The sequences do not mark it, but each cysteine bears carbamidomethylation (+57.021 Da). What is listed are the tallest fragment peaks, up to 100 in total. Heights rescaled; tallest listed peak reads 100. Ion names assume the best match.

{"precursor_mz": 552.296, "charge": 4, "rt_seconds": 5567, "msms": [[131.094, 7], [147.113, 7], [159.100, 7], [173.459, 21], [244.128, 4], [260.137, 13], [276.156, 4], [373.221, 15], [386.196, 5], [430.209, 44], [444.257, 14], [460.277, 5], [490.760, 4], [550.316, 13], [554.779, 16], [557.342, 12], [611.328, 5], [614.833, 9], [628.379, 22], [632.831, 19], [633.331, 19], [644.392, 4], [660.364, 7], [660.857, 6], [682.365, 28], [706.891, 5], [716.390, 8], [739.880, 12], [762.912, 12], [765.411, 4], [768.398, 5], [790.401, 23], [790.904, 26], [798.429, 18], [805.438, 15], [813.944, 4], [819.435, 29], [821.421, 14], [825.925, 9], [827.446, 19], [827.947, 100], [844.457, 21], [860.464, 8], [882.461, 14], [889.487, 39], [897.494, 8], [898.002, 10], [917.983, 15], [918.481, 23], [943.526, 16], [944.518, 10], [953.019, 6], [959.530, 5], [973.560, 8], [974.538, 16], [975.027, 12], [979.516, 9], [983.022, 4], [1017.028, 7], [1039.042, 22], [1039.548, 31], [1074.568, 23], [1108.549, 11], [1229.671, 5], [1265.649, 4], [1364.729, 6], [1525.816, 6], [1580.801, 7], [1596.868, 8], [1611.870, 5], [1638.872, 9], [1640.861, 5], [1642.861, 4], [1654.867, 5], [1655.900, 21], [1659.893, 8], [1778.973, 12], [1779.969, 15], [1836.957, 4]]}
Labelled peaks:
147.113	y1
276.156	y2
460.277	y4
131.094	z1
260.137	z2
373.221	z3
444.257	z4
557.342	z5
628.379	z6
844.457	z8
943.526	z9
550.316	z10++
614.833	z11++
762.912	z14++
889.487	z16++
244.128	c2
430.209	c3
979.516	c8
1108.549	c9
554.779	c9++
632.831	c10++
682.365	c11++
739.880	c12++
790.401	c13++
825.925	c14++
882.461	c15++
917.983	c16++
1039.042	c18++
1229.671	z11+H
1525.816	z14+H
1778.973	z16+H
633.331	c10++ M+1
790.904	c13++ M+1
918.481	c16++ M+1
1039.548	c18++ M+1
1779.969	z16+H M+1
Candidate sequences:
1. EPWRPQPAERVDTALALEK | 99%
Modifications: none; Formula: C98H156N28O30; Calculated mass: 2205.1542 Da; Protein: SH2 domain-containing adapter protein D (Shd, O88834); Species: Mus musculus; Observed mass: 2205.155 Da; Order not fixed by the main ion series: E1-P2, R4-P5, Q6-A8

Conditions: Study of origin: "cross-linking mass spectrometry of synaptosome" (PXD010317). organism=Mus musculus. Conditions of this sample: run type: fraction series; strain: C57BL/6; material: hippocampus; extract: synaptosome fraction; treatment: DSSO cross-linking; fraction: SCX fraction 19. Enzymatic digestion was performed using trypsin. The instrument was LTQ Orbitrap Elite, and the fragmentation method was ETD.